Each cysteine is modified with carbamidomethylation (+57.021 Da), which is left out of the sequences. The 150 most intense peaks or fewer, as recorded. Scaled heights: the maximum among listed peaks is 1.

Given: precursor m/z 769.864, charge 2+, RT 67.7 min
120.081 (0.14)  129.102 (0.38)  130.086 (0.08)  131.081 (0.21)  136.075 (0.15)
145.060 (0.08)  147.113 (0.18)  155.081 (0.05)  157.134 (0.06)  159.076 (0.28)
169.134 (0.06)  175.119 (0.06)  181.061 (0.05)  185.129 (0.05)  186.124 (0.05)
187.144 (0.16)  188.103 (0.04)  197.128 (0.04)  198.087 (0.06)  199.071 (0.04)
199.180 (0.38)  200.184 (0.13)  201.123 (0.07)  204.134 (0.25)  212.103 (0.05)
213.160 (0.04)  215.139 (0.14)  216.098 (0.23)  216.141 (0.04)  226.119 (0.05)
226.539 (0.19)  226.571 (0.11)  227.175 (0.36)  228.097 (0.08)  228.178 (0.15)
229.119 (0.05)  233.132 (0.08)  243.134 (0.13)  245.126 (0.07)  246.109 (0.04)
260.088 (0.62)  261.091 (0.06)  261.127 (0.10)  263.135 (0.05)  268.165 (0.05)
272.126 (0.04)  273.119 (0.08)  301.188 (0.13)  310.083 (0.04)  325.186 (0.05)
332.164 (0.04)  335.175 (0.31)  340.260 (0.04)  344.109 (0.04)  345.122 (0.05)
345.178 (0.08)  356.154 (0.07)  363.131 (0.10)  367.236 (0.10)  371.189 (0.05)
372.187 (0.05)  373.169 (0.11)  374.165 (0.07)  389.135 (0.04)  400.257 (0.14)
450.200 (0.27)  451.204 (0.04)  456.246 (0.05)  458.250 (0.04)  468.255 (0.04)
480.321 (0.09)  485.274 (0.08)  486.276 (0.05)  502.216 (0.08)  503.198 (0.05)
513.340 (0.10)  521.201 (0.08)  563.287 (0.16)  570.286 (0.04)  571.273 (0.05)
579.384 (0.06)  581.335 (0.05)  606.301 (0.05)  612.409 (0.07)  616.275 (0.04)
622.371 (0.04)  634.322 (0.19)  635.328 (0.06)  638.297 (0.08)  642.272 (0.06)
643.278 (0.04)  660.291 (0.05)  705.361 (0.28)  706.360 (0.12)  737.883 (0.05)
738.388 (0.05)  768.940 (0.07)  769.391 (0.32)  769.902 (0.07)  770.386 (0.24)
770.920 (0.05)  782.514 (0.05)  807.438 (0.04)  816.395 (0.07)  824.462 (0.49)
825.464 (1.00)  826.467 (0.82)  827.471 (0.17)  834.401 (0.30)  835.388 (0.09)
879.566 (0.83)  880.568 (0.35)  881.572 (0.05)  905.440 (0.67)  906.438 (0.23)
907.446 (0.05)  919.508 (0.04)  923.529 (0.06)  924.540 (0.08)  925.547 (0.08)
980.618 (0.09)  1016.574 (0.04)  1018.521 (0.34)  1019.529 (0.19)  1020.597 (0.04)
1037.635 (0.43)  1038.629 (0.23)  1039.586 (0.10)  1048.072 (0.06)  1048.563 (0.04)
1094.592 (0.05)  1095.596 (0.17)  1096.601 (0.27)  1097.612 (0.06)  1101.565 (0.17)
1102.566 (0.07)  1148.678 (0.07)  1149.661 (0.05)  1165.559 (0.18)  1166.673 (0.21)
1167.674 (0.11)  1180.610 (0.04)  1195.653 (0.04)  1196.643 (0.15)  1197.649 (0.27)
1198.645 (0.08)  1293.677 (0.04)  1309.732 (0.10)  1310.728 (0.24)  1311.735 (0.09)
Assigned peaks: 129.102: y(1)-H2O | 130.086: y(1)-NH3 | 131.081: a(2) | 147.113: y(1) | 159.076: b(2) | 186.124: y(2)-H2O | 204.134: y(2) | 228.097: b(3)-H2O | 246.109: b(3) | 272.126: int(AEA) | 332.164: int(M[Oxidation]LA) | 335.175: y(3) | 345.122: int(SQM[Oxidation]-H2O) | 356.154: b(4)-H2O | 363.131: int(SQM[Oxidation]) | 374.165: b(4) | 450.200: y(4) | 451.204: y(4) iso1 | 521.201: b(5) | 563.287: y(5) | 570.286: b(6)-CH4SO | 616.275: b(6)-H2O | 634.322: y(6) | 635.328: y(6) iso1 | 705.361: y(7) | 706.360: y(7) iso1 | 816.395: y(8)-H2O | 834.401: y(8) | 905.440: y(9) | 906.438: y(9) iso1 | 907.446: y(9) iso2 | 1018.521: y(10) | 1019.529: y(10) iso1 | 1101.565: y(11)-CH4SO | 1102.566: y(11)-CH4SO iso1 | 1165.559: y(11)
Best match: SASQM[Oxidation]LAEAALDMGK
P(correct): 99%
Calculated mass: 1537.7116 Da
Share of listed intensity explained: 29%
Bond coverage: 13 of 14
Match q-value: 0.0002
Protein match: 2-oxoacid:acceptor oxidoreductase, gamma subunit, pyruvate/2-ketoisovalerate family (Ferpe_1203, H9UCP8)
Location: 20-34
Organism: Fervidobacterium pennivorans

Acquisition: This one is from Fervidobacterium pennivorans DSM 9078. The digest was prepared with trypsin. Measurements were performed with Orbitrap Exploris 480 as the instrument.